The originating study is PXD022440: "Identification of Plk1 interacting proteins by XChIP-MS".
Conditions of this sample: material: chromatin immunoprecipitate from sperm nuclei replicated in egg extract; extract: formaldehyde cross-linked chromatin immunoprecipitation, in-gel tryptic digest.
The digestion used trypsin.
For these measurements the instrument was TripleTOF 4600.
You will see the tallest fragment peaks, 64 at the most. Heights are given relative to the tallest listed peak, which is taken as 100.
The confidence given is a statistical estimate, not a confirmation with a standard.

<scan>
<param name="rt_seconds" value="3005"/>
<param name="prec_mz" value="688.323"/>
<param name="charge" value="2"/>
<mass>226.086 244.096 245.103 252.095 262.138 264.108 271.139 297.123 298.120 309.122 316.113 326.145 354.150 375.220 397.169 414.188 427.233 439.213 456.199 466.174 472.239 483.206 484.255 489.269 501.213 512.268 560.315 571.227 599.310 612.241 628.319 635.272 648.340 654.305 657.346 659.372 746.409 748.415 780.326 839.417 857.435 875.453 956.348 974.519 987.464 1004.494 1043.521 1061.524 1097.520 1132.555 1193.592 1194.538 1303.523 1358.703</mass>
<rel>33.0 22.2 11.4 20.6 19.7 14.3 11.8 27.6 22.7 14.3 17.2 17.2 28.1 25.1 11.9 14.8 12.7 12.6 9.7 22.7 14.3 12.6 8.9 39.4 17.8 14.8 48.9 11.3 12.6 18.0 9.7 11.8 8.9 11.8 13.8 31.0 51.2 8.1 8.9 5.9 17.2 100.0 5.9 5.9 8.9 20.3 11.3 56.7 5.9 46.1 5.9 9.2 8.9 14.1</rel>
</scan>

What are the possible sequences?
ENAGEESVANLDK, 0.99

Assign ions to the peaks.
262.138 (y2 +DK); 375.220 (y3 +L); 489.269 (y4 +N); 560.315 (y5 +A); 659.372 (y6 +V); 746.409 (y7 +S); 875.453 (y8 +E); 1004.494 (y9 +E); 1061.524 (y10 +G); 1132.555 (y11 +A); 244.096 (b2 +EN); 472.239 (y4-NH3); 857.435 (y8-H2O); 987.464 (y9-NH3); 1043.521 (y10-H2O); 226.086 (b2-H2O); 297.123 (b3-H2O); 354.150 (b4-H2O); 612.241 (b6-H2O); 316.113 (int GEE)